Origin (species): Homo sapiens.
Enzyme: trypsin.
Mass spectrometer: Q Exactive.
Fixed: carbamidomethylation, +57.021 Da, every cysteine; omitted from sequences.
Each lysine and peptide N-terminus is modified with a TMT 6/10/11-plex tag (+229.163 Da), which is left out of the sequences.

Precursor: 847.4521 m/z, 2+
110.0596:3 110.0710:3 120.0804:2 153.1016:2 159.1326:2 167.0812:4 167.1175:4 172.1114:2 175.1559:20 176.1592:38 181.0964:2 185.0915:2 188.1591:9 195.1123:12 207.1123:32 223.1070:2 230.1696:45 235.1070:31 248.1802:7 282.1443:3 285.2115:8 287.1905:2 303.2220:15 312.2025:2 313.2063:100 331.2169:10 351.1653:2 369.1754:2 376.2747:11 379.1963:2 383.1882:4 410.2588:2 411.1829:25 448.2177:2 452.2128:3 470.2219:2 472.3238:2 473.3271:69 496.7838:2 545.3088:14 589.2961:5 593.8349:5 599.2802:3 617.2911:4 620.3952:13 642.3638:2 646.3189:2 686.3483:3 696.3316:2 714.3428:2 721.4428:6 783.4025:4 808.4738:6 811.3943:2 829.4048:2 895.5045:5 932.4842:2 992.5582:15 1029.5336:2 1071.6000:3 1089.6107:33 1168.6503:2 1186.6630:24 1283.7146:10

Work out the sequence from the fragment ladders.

Precursor m/z 847.4521 at 2+ works out to 1692.890 Da neutral mass.

y ions read from the C-terminal end; the starting point is water plus a proton (19.018):
y1 376.2747: +357.2569 = K(+229.16)
y2 473.3271: +97.0524 = P
y3 620.3952: +147.0681 = F
y4 721.4428: +101.0476 = T
y5 808.4738: +87.0310 = S
y6 895.5045: +87.0307 = S
y7 992.5582: +97.0537 = P
y8 1089.6107: +97.0525 = P
y9 1186.6630: +97.0523 = P
y10 1283.7146: +97.0516 = P
Mass difference, last y ion to MH+: 410.18 = T(+79.97) with the terminal +229.16

It matches T(ph)PPPPSSTFPK, which is 1692.889 Da by calculation.

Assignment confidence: very high
Fragment matches:
120.0804 → Imm-F
230.1696 → tag ion
282.1443 → internal PPS
369.1754 → internal PPSS
376.2747 → y1
379.1963 → internal PPPS
383.1882 → a1
410.2588 → b2-H3PO4
411.1829 → b1
470.2219 → internal PPSST
473.3271 → y2
496.7838 → y7++
545.3088 → y8++
593.8349 → y9++
617.2911 → internal PPSSTF
620.3952 → y3
642.3638 → y10++
721.4428 → y4
808.4738 → y5
895.5045 → y6
992.5582 → y7
1071.6000 → y8-H2O
1089.6107 → y8
1168.6503 → y9-H2O
1186.6630 → y9
1283.7146 → y10